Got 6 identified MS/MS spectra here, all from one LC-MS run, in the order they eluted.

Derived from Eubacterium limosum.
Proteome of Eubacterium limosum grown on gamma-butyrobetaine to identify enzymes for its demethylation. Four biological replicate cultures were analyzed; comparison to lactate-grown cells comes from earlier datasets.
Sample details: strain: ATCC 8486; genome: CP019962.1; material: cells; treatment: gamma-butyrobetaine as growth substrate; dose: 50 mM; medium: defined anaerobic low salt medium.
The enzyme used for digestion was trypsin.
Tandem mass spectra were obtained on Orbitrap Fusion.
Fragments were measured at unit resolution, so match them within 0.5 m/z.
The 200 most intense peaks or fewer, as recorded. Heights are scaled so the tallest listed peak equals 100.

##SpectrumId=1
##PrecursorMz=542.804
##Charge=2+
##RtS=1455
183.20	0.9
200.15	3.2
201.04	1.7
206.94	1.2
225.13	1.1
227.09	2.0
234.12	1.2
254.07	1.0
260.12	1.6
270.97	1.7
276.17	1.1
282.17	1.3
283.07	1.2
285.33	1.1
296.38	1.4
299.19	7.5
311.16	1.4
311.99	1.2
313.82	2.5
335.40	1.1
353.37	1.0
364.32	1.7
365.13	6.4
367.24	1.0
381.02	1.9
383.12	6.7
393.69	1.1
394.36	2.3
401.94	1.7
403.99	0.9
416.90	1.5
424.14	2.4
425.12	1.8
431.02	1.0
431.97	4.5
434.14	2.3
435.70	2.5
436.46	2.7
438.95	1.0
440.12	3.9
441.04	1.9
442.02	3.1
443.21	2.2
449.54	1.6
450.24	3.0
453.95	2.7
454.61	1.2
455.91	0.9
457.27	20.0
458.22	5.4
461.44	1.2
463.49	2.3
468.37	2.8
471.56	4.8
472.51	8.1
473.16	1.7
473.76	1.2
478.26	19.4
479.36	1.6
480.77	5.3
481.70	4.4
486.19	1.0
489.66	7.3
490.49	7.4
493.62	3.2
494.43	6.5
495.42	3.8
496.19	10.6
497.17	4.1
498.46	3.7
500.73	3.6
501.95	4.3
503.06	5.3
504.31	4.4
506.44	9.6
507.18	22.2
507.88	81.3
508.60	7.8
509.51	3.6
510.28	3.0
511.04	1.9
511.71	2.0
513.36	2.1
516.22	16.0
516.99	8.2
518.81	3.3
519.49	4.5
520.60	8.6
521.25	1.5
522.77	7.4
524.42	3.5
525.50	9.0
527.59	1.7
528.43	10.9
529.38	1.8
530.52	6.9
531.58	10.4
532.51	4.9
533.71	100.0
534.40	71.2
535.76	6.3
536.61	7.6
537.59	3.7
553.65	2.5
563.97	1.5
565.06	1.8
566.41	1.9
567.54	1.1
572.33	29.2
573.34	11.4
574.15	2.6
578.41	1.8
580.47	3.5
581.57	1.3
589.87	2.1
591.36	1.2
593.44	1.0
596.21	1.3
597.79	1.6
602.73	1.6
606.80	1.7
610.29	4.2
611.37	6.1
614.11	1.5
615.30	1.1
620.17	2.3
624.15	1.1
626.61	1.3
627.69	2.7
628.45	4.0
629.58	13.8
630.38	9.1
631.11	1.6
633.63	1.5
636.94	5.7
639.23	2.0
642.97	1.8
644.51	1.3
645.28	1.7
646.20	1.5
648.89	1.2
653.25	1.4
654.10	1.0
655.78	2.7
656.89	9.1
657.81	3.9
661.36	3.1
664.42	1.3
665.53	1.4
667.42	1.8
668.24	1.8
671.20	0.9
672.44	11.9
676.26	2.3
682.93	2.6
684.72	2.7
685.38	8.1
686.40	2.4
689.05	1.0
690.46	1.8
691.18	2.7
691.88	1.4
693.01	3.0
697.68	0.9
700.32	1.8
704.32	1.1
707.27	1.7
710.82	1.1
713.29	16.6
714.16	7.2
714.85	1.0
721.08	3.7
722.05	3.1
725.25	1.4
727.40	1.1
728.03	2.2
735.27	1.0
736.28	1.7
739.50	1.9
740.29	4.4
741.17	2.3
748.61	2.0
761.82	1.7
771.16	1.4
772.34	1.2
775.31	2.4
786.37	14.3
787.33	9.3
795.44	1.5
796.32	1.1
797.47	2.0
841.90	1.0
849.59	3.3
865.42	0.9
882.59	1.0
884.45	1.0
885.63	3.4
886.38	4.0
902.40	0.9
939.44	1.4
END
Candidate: QAVTIDPNVK
Posterior probability: 99%
Alternative assignments: none
Explained intensity: 25%
Neutral mass: 1083.593 Da
Labelled peaks: 200.15 = b2, 299.19 = b3, 383.12 = b4-NH3, 457.27 = y4, 458.22 = y4 M+1, 496.19 = b5-NH3, 497.17 = b5-NH3 M+1, 513.36 = b5, 533.71 = parent-H2O++, 572.33 = y5, 573.34 = y5 M+1, 610.29 = b6-H2O, 628.45 = b6, 685.38 = y6, 686.40 = y6 M+1, 786.37 = y7, 787.33 = y7 M+1

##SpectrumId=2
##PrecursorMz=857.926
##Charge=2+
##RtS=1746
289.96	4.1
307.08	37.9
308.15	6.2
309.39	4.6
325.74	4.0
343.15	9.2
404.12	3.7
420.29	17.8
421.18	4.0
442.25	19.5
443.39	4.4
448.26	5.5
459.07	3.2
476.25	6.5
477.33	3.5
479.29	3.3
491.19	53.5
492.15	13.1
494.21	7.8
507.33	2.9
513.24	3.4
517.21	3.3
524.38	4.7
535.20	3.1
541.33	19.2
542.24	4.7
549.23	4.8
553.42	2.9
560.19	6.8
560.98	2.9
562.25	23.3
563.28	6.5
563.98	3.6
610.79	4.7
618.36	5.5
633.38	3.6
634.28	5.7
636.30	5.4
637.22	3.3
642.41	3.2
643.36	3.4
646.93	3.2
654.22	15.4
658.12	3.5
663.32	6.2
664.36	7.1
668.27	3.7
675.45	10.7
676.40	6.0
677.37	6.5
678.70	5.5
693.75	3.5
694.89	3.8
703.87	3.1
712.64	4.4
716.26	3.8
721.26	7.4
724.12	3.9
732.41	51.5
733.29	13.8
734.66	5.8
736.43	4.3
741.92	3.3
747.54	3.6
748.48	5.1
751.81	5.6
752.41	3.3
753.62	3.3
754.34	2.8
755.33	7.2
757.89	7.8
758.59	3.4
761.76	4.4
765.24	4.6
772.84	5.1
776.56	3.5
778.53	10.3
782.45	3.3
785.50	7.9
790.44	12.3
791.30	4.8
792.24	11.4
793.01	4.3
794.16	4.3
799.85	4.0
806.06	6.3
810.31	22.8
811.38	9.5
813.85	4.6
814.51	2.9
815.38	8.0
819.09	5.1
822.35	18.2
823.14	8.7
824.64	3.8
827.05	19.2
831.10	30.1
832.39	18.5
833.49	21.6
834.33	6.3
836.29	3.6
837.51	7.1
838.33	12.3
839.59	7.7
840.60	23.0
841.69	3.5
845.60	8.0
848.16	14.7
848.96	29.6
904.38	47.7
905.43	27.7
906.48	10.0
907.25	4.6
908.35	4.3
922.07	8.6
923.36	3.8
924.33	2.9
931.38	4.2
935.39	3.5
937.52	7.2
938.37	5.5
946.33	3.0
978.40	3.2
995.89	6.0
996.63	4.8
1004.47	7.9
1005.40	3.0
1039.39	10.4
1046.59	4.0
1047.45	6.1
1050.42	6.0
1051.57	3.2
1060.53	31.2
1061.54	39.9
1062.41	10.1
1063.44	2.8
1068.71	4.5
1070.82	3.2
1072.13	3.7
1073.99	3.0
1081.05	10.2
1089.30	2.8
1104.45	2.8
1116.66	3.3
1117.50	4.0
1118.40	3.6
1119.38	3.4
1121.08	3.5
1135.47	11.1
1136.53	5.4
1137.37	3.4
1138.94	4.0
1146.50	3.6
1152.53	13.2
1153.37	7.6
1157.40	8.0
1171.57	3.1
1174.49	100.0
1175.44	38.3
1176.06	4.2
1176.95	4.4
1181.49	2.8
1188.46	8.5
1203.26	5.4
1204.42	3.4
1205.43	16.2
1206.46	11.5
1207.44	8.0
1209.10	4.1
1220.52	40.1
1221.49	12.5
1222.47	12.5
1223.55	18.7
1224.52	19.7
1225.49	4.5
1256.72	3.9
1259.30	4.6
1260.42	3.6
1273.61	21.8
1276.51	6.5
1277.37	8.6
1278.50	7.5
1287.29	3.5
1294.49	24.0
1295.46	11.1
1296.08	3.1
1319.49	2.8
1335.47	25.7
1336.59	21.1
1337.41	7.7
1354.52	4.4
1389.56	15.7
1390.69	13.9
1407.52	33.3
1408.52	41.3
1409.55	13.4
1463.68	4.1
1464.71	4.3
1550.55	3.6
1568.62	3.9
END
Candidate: VNEVVPTEQNIADMR
Posterior probability: 98%
Alternative assignments: none
Explained intensity: 14%
Neutral mass: 1713.837 Da
Labelled peaks: 343.15 = b3, 404.12 = y3-NH3, 421.18 = y3, 442.25 = b4, 443.39 = b4 M+1, 541.33 = b5, 542.24 = b5 M+1, 848.96 = parent-H2O++, 1174.49 = y10, 1175.44 = y10 M+1, 1223.55 = b11, 1273.61 = y11

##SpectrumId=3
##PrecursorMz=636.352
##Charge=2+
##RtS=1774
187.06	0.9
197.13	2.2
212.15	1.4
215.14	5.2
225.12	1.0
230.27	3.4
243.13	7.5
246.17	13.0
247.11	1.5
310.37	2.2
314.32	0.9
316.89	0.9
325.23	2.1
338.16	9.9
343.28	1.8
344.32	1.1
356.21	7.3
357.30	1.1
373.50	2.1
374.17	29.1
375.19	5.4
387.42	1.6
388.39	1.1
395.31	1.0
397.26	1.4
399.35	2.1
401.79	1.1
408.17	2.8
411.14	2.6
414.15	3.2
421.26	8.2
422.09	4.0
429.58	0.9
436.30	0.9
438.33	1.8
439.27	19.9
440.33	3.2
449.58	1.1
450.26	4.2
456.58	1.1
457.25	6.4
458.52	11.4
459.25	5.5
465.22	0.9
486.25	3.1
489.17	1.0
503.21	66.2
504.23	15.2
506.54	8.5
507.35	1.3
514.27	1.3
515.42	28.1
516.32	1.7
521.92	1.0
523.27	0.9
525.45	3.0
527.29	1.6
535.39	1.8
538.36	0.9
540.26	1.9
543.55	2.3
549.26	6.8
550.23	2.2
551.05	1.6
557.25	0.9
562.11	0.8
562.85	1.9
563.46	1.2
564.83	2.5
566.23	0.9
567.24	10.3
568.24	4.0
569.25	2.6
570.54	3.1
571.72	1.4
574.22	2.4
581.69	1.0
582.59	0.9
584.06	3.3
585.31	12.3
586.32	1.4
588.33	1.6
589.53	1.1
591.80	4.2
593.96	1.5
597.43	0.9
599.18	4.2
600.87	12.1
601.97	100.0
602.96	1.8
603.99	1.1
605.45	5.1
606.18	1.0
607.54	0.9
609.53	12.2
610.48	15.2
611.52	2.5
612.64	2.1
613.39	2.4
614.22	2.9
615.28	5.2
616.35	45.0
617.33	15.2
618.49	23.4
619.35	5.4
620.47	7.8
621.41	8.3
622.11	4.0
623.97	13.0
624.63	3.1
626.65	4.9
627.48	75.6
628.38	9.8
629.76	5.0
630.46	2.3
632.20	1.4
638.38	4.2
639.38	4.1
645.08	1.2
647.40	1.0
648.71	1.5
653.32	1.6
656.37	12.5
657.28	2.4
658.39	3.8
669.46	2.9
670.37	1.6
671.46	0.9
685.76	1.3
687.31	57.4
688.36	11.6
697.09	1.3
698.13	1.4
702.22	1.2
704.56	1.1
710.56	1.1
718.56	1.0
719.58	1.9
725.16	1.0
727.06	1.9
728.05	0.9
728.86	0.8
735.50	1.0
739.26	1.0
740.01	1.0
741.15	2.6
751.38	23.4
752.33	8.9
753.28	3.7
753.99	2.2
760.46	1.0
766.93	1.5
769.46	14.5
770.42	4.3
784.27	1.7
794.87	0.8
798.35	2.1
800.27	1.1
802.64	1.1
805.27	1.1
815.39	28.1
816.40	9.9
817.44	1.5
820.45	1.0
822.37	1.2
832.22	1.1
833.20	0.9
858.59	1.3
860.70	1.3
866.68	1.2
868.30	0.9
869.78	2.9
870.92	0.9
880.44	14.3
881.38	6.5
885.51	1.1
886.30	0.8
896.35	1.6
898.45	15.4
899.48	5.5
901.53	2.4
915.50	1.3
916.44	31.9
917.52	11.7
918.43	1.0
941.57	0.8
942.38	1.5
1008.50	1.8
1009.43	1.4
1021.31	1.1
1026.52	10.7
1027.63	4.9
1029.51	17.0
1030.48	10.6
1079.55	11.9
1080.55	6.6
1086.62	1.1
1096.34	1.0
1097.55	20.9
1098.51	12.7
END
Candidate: EILTQALEQAR
Posterior probability: 99%
Alternative assignments: none
Explained intensity: 58%
Neutral mass: 1270.689 Da
Labelled peaks: 215.14 = a2, 243.13 = b2, 246.17 = y2, 338.16 = b3-H2O, 374.17 = y3, 375.19 = y3 M+1, 439.27 = b4-H2O, 440.33 = b4-H2O M+1, 457.25 = b4, 486.25 = y4-NH3, 503.21 = y4, 504.23 = y4 M+1, 515.42 = y9++, 567.24 = b5-H2O, 585.31 = b5, 586.32 = b5 M+1, 616.35 = y5, 617.33 = y5 M+1, 627.48 = parent-H2O++, 638.38 = b6-H2O, 656.37 = b6, 657.28 = b6 M+1, 687.31 = y6, 688.36 = y6 M+1, 751.38 = b7-H2O, 752.33 = b7-H2O M+1, 769.46 = b7, 770.42 = b7 M+1, 798.35 = y7-NH3, 815.39 = y7, 816.40 = y7 M+1, 880.44 = b8-H2O, 898.45 = b8, 916.44 = y8, 917.52 = y8 M+1, 1026.52 = b9, 1027.63 = b9 M+1, 1029.51 = y9, 1030.48 = y9 M+1, 1079.55 = b10-H2O, 1097.55 = b10, 1098.51 = b10 M+1

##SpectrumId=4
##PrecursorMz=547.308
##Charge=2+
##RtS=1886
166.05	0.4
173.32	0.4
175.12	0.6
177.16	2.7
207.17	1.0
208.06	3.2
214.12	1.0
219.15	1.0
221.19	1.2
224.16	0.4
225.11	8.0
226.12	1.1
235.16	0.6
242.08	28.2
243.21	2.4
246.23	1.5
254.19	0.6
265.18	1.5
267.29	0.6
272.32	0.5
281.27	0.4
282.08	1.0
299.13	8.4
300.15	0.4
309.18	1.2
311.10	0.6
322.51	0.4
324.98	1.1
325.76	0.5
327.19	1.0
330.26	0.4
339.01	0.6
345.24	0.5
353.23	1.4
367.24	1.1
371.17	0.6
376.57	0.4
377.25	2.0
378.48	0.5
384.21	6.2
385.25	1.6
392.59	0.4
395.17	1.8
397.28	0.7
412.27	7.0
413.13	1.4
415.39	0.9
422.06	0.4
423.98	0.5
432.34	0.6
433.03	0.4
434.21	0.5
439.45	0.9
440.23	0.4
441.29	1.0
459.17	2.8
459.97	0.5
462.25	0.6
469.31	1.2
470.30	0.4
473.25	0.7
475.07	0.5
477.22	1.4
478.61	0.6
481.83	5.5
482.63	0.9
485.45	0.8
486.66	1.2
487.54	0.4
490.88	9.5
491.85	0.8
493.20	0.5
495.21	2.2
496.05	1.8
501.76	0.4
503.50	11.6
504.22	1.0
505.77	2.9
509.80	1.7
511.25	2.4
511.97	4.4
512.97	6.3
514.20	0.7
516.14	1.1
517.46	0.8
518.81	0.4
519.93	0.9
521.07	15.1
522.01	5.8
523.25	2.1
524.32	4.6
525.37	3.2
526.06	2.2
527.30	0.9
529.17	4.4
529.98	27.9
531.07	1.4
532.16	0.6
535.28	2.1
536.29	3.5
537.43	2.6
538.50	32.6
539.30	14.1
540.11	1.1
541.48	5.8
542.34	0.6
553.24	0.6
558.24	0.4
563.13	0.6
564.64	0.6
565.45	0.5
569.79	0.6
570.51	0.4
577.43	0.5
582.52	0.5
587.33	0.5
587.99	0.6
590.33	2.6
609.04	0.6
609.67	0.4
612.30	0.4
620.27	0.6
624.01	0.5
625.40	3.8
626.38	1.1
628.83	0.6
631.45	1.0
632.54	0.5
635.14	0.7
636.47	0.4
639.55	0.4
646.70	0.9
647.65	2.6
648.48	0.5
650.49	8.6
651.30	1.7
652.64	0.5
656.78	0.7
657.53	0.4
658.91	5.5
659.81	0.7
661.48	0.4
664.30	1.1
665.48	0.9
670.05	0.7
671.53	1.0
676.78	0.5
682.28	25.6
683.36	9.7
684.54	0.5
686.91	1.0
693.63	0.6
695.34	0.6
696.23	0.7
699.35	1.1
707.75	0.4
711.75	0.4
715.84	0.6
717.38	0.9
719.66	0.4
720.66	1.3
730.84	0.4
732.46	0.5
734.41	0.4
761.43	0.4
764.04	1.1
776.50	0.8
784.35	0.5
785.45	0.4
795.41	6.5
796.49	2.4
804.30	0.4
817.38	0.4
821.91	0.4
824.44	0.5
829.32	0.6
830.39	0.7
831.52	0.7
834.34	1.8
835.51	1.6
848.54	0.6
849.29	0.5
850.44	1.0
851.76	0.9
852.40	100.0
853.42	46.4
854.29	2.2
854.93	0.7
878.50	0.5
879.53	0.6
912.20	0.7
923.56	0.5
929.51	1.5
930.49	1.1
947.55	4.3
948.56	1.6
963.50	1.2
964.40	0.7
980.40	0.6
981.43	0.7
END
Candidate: LQGLGTFMVK
Posterior probability: 99%
Alternative assignments: none
Explained intensity: 54%
Neutral mass: 1092.601 Da
Labelled peaks: 225.11 = b2-NH3, 242.08 = b2, 299.13 = b3, 377.25 = y3, 384.21 = a4, 412.27 = b4, 413.13 = b4 M+1, 490.88 = y9++, 524.32 = y4, 538.50 = parent-H2O++, 625.40 = y5, 626.38 = y5 M+1, 682.28 = y6, 683.36 = y6 M+1, 795.41 = y7, 796.49 = y7 M+1, 852.40 = y8, 853.42 = y8 M+1, 947.55 = b9, 948.56 = b9 M+1

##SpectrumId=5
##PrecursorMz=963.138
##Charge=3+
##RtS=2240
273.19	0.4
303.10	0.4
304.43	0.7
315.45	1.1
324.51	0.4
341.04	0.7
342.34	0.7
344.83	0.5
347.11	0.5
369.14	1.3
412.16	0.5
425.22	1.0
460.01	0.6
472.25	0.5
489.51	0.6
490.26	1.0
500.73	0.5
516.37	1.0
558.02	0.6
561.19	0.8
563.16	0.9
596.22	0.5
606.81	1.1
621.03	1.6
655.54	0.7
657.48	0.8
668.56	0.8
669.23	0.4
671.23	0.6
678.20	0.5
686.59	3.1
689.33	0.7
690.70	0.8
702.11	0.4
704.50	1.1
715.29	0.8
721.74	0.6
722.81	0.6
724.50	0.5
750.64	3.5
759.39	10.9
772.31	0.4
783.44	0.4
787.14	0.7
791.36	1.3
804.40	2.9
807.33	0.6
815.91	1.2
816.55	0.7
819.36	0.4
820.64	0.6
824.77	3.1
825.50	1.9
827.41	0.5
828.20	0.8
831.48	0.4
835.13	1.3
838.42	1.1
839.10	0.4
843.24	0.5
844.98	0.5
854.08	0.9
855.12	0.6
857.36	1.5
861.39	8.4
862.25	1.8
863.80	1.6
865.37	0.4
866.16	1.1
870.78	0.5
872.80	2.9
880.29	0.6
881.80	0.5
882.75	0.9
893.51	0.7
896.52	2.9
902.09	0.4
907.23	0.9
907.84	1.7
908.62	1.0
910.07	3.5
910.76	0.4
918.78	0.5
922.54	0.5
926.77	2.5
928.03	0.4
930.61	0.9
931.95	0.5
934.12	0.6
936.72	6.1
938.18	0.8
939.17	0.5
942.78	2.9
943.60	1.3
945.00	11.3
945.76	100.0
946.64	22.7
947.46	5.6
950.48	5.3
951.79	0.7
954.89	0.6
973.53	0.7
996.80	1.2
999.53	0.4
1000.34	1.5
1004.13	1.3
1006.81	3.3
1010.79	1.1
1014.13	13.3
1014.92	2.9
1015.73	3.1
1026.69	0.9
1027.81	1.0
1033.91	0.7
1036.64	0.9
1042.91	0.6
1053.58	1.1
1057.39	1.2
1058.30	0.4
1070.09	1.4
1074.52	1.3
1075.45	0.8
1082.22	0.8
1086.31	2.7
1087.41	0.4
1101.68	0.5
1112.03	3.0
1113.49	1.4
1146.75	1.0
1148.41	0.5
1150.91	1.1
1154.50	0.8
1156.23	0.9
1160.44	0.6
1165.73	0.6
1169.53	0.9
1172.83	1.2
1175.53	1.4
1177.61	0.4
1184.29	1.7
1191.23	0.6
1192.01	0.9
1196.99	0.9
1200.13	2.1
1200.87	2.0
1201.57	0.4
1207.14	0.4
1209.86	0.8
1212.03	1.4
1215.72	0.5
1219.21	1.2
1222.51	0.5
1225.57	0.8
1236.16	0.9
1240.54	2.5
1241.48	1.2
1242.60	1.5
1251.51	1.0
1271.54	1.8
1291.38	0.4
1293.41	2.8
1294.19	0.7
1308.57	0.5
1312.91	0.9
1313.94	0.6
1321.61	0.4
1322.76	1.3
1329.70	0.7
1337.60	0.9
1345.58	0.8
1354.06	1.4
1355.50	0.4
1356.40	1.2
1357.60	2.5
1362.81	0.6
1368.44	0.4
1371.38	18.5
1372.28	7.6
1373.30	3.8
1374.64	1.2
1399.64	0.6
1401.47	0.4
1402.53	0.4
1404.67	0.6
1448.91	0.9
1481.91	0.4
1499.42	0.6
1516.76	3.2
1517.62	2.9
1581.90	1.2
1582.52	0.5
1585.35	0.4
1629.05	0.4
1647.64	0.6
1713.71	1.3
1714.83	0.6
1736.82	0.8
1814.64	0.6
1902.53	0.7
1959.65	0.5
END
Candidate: LAALGQNDTDLQMPIMTNVGDEAWGVK
Posterior probability: 90%
Alternative assignments: none
Explained intensity: 19%
Neutral mass: 2886.392 Da
Labelled peaks: 686.59 = b13++, 804.40 = y7, 824.77 = y15++, 861.39 = y8, 862.25 = y8 M+1, 945.00 = y17++, 1014.13 = b19++, 1200.13 = b23++, 1240.54 = b12, 1241.48 = b12 M+1, 1293.41 = b24++, 1371.38 = b26++, 1516.76 = y14, 1517.62 = y14 M+1

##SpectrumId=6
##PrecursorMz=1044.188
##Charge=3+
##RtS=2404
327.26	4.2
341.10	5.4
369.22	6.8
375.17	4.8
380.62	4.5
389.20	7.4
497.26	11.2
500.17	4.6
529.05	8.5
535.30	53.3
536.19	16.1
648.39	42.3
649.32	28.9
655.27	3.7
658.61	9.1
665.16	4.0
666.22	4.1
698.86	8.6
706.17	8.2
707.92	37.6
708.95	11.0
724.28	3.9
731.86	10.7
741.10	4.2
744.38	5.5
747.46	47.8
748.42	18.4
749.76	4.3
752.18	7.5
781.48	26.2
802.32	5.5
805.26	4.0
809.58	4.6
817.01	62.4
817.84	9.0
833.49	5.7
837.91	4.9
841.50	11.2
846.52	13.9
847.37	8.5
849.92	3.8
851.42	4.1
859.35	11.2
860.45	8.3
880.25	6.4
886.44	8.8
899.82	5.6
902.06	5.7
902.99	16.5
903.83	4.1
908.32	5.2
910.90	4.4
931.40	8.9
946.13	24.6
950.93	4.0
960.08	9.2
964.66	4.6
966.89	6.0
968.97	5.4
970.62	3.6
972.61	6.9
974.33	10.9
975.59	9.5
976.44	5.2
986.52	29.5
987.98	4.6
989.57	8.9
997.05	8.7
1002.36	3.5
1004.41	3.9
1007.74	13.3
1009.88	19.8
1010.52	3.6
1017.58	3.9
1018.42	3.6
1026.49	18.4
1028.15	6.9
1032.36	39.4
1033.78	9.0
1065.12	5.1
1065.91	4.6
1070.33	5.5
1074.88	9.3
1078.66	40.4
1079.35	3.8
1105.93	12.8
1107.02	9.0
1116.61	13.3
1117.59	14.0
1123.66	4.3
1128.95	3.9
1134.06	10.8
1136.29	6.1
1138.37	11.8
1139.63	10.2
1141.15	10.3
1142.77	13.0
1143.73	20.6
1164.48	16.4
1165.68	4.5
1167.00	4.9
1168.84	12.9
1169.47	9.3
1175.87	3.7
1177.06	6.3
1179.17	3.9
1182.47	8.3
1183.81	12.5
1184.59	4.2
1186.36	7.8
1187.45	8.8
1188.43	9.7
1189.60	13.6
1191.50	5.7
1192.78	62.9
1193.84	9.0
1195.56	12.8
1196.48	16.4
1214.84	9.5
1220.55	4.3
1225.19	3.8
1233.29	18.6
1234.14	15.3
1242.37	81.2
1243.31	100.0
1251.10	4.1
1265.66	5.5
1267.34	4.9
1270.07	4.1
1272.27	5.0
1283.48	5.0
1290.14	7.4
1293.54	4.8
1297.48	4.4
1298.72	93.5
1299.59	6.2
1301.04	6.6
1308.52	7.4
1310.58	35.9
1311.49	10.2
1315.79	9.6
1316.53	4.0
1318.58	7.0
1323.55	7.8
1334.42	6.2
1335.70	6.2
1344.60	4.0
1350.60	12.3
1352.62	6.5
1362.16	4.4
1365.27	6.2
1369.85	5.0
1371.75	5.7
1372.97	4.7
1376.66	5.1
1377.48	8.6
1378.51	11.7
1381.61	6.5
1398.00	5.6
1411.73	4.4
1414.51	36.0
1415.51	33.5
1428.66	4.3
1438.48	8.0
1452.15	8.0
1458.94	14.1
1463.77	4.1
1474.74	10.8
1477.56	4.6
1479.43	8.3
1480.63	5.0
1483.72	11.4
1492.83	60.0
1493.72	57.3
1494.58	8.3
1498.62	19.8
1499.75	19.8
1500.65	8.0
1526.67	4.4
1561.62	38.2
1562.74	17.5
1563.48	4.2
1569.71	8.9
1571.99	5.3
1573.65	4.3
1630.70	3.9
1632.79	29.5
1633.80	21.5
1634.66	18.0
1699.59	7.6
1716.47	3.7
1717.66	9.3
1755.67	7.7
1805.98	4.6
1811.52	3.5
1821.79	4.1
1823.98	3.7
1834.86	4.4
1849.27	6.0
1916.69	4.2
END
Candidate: VGVIGAGTM(+15.99)GSGIAQVFASTDGYEVVLC(+57.02)DIK
Posterior probability: 99%
Alternative assignments: none
Explained intensity: 47%
Neutral mass: 3129.542 Da
Labelled peaks: 369.22 = b4, 375.17 = y3, 497.26 = b6, 535.30 = y4, 536.19 = y4 M+1, 648.39 = y5, 655.27 = b8, 658.61 = b15++, 698.86 = b16-H2O++, 707.92 = b16++, 747.46 = y6, 748.42 = y6 M+1, 781.48 = b17++, 802.32 = b9, 817.01 = b18++, 846.52 = y7, 847.37 = y7 M+1, 859.35 = b10, 972.61 = y17++, 975.59 = y8, 976.44 = y8 M+1, 997.05 = b22++, 1078.66 = b23++, 1116.61 = b13, 1134.06 = b24-H2O++, 1138.37 = y9, 1169.47 = b14-H2O, 1187.45 = b14, 1192.78 = b25++, 1195.56 = y10, 1233.29 = b26-H2O++, 1242.37 = b26++, 1298.72 = b27++, 1310.58 = y11, 1311.49 = y11 M+1, 1315.79 = b15, 1378.51 = b28++, 1411.73 = y12, 1414.51 = b16, 1415.51 = b16 M+1, 1483.72 = b30-H2O++, 1492.83 = b30++, 1498.62 = y13, 1499.75 = y13 M+1, 1561.62 = b17, 1562.74 = b17 M+1, 1569.71 = y14, 1632.79 = b18, 1633.80 = b18 M+1